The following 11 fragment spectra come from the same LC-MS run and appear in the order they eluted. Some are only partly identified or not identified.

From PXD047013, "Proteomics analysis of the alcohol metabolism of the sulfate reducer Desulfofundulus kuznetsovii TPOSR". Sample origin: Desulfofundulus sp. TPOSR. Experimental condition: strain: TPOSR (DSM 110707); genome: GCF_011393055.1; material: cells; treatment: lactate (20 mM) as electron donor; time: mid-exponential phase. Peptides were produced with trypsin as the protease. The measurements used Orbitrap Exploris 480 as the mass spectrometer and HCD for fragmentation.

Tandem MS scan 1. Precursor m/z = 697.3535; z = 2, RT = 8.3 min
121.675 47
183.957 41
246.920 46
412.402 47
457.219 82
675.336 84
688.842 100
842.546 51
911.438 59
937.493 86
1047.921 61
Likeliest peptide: NRADAGAPGTPPGGR
Confidence in the match: 0.60
Assigned peaks: b4 (457.22), p-NH3++ (688.84), b10 (911.44), y11 (937.49)

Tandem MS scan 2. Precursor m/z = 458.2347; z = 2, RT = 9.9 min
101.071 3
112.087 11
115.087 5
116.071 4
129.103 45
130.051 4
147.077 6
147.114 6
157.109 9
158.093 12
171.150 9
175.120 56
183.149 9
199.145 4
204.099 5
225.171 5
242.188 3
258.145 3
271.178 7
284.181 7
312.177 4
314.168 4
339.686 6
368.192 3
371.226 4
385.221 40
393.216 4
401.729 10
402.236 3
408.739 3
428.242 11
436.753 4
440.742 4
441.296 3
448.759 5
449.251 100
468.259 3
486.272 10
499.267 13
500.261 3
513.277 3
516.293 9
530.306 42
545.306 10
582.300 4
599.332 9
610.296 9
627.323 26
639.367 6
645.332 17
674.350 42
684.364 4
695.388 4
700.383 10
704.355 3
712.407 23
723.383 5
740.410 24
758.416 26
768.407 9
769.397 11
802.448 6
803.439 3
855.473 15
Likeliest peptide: RDITPEGQ
Confidence in the match: 0.45
Assigned peaks: Q immonium (101.07), R-NH3 immonium (112.09), y1-NH3 (130.05), y1 (147.08), y2 (204.10), b3-NH3 (368.19), b3 (385.22), b4-H2O (468.26), b4 (486.27), b7 (769.40)

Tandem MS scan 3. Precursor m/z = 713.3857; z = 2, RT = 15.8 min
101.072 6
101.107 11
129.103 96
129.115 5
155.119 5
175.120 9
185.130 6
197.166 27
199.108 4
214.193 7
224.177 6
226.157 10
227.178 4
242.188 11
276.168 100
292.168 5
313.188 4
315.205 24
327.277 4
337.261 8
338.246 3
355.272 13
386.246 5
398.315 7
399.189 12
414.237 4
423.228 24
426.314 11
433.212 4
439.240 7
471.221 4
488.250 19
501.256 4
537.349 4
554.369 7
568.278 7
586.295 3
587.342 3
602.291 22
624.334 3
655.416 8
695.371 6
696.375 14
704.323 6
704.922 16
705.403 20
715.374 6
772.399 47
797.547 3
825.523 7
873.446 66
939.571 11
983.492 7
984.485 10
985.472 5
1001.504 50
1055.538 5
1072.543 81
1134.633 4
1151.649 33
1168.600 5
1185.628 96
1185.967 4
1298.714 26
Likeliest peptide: not identified
Several fragments fit a peptide of similar m/z: KILAQTGINPDTR/2 at m/z 713.91, with y1 (175.12), b2 (242.19), y2 (276.17), b3 (355.27), y4 (488.25), b5 (554.37), y5 (602.29), b6 (655.42), y6 (715.37), y7 (772.40), b8 (825.52), y8 (873.45), y9 (1001.50), y10 (1072.54), b11 (1151.65), y11 (1185.63), y12 (1298.71)

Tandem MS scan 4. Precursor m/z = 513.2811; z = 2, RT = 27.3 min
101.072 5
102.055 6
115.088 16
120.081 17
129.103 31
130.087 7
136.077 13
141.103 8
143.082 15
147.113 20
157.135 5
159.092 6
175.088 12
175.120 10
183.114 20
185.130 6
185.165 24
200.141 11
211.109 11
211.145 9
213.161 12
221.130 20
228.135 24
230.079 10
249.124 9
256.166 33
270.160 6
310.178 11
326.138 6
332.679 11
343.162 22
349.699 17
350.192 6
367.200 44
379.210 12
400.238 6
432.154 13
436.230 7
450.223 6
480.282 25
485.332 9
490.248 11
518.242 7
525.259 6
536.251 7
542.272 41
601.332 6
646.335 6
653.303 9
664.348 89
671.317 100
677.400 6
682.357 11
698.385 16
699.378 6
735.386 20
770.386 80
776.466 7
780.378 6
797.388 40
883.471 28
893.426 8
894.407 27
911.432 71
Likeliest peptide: AALVEYGFR
Confidence in the match: 0.85
Modifications: none; Molecular formula: C48H72N12O13; Order not fixed by the main ion series: G7-F8
Assigned peaks: E immonium (102.06), a2 (115.09), F immonium (120.08), Y immonium (136.08), b2 (143.08), y1 (175.12), b3 (256.17), y3 (379.21), y4 (542.27), y5-H2O (653.30), y5 (671.32), y6 (770.39), y7 (883.47)

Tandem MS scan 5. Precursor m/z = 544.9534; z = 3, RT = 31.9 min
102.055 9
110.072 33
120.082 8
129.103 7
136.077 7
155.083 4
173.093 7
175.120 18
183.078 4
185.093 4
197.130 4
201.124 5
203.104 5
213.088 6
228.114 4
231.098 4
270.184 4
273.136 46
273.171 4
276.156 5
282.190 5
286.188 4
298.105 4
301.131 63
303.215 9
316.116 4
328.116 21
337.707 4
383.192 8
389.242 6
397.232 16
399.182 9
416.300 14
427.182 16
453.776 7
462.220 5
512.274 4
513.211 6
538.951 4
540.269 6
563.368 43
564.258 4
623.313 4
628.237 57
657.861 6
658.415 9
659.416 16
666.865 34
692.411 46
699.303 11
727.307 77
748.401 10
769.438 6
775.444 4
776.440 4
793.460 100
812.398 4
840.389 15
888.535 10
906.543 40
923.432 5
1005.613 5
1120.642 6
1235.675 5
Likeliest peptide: unassigned

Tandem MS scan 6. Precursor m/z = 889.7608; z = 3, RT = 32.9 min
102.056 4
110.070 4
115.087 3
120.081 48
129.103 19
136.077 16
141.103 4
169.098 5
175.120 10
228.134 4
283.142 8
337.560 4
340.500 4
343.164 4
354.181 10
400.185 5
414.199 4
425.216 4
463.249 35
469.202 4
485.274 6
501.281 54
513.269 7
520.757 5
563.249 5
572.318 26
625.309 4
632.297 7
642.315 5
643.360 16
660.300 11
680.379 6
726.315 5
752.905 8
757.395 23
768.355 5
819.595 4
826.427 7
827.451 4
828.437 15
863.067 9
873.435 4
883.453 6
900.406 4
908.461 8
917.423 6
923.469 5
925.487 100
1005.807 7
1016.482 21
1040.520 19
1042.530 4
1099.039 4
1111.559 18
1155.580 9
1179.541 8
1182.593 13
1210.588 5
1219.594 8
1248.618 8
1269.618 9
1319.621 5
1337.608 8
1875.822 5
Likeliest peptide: not identified

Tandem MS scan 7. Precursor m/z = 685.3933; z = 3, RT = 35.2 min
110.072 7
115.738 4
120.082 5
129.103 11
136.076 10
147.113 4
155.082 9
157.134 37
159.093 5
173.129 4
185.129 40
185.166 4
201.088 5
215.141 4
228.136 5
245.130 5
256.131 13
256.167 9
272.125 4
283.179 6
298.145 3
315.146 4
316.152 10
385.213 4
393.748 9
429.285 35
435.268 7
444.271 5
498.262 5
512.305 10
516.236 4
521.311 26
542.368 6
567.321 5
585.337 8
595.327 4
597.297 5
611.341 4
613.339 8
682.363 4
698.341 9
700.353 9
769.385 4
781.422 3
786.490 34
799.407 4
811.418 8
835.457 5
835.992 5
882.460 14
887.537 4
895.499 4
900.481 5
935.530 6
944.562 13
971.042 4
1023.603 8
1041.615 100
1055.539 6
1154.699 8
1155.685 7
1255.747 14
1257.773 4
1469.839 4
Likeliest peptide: unknown

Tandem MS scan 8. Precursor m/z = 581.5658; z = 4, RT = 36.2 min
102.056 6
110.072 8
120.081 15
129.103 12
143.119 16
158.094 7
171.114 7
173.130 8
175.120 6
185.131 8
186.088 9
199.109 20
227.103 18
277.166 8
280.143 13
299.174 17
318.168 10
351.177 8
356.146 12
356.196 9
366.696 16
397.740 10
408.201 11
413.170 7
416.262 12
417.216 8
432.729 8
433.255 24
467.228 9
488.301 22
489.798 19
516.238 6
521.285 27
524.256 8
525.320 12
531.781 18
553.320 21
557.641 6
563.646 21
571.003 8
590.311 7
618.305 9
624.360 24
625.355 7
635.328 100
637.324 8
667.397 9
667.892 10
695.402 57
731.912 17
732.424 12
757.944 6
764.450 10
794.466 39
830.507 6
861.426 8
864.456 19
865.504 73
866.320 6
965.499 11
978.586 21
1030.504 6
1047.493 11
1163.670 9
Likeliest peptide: not identified

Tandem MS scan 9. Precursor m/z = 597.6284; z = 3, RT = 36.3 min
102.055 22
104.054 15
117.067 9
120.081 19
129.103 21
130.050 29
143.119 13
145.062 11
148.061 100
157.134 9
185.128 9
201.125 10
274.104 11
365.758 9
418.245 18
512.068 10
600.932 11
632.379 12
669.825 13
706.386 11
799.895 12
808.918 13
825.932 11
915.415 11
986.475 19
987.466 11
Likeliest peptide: GSEVYHELAKEVMGIE
Confidence in the match: 0.90
Modifications: none; Molecular formula: C78H123N19O27S; Order not fixed by the main ion series: G1-S2, V4-I15
Assigned peaks: E immonium (102.06), M immonium (104.05), a2 (117.07), y1-H2O (130.05), b2 (145.06), y1 (148.06), LA-CO internal (157.13), LA internal (185.13), b3 (274.10)

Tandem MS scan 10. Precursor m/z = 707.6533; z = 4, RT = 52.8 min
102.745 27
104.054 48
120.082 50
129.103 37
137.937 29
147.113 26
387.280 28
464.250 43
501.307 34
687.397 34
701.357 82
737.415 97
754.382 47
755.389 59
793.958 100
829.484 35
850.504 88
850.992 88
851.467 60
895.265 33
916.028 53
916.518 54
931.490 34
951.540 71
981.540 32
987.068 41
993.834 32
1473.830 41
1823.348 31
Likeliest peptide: unassigned

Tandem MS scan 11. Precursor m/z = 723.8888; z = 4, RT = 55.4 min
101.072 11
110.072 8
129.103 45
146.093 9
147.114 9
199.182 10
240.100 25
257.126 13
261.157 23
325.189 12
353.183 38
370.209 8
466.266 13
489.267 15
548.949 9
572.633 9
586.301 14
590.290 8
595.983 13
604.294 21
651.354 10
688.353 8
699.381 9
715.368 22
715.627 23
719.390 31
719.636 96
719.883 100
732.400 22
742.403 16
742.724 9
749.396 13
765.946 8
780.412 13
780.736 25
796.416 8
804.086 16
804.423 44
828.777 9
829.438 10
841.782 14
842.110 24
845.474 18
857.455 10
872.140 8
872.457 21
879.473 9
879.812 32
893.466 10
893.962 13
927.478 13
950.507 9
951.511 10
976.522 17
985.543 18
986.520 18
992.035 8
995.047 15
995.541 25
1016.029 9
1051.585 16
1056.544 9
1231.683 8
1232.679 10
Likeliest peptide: QQLLAGIEK(+42.01)EVQHEAALM(+15.99)IKDVENK
Confidence in the match: 0.80
Other contenders: QQLLAGIEK(+42.01)EVQH(+15.99)EAALMIKDVENK, 0.10
Assigned peaks under the best match: a1 (101.07), H immonium (110.07), y1-H2O (129.10), y1 (147.11), b2-NH3 (240.10), b2 (257.13), y2 (261.16), b3-NH3 (353.18), b3 (370.21), b4-NH3 (466.27), y4 (489.27), y5 (604.29), y6-NH3 (715.37), p-H2O++++ (719.39), p-NH3++++ (719.64), p-NH3++++ isotope (719.88), y6 (732.40), y20+++ (780.41), y21+++ (804.09), y21+++ isotope (804.42), y22+++ (841.78), y22+++ isotope (842.11), y7 (845.47), y23+++ (879.47), b18-NH3++ (1016.03)